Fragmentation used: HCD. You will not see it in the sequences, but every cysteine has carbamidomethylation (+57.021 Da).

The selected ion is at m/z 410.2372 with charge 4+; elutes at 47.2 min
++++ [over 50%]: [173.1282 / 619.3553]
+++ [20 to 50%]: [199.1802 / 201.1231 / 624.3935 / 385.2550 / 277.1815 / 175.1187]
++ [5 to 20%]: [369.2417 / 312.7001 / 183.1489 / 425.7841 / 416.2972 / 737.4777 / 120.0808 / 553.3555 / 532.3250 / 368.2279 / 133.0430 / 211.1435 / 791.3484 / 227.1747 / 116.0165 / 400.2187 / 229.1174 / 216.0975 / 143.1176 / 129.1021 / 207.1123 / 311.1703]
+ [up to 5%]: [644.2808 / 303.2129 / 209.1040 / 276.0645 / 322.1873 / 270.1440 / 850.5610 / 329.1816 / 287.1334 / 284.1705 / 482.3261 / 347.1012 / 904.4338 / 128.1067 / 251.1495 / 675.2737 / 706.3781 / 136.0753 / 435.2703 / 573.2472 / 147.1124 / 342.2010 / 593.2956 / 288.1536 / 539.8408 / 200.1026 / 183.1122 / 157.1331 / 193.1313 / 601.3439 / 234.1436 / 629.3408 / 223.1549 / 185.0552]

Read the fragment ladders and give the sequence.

Converting the precursor at m/z 410.2372 (4+) to neutral mass gives 1636.920 Da.

The y series is read from the C-terminus and starts from water plus a proton (19.018):
y1 175.1187: +156.1009 = R
y2 303.2129: +128.0942 = K
y3 416.2972: +113.0843 = L/I
y4 553.3555: +137.0583 = H
y5 624.3935: +71.0380 = A
y6 737.4777: +113.0842 = L/I
y7 850.5610: +113.0833 = L/I
From the final y ion to the full peptide (MH+): 787.37 = a stretch of undetermined residues

Here is the b series, read from the N-terminus and starting from a proton (1.007):
b2 201.1231: +200.1158 = a gap that may be L/I + S, or T + V (this step gives no order)
b3 329.1816: +128.0585 = Q
b4 400.2187: +71.0371 = A
b6 675.2737: +275.0550 = a gap that may be C(+57.02) + D (this step gives no order)

From b 675.2737, y 850.5610 and the neutral mass: 113.10 = L/I

Partial sequence: (200.1158 Da)QA(275.0550 Da)LLLAHLKR. L stands for leucine or isoleucine, which have the same mass.

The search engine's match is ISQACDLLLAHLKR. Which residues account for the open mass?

Gap 200.1158 -> IS (200.116)
Gap 275.0550 -> C[Carbamidomethyl]D (275.058)
The whole peptide comes to 1636.908 Da, against 1636.920 measured.

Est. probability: 90%
Labelled peaks: 175.12 is y1+, 303.21 is y2+, 416.30 is y3+, 553.36 is y4+, 277.18 is y4++, 624.39 is y5+, 312.70 is y5++, 737.48 is y6+, 369.24 is y6++, 850.56 is y7+, 425.78 is y7++, 482.33 is y8++, 539.84 is y9++, 201.12 is b2+, 329.18 is b3+, 400.22 is b4+, 675.27 is b6+, 183.11 is b2-H2O+, 311.17 is b3-H2O+, 173.13 is a2+, 200.10 is internal QA, 209.10 is internal AH, 216.10 is internal SQ, 223.15 is internal HL-CO, 229.12 is internal DL, 251.15 is internal HL, 276.06 is internal CD, 287.13 is internal SQA, 322.19 is internal LAH, 342.20 is internal DLL, 347.10 is internal ACD, 435.27 is internal LLAH, 133.04 is immonium C(cam)
Apparently also in the isolation window: LLPLFAECHK, charge 3, m/z 409.89; its peaks: 147.11 is y1+, 227.17 is b2+, 284.17 is y2+, 573.25 is y4+, 644.28 is y5+, 791.35 is y6+, 904.43 is y7+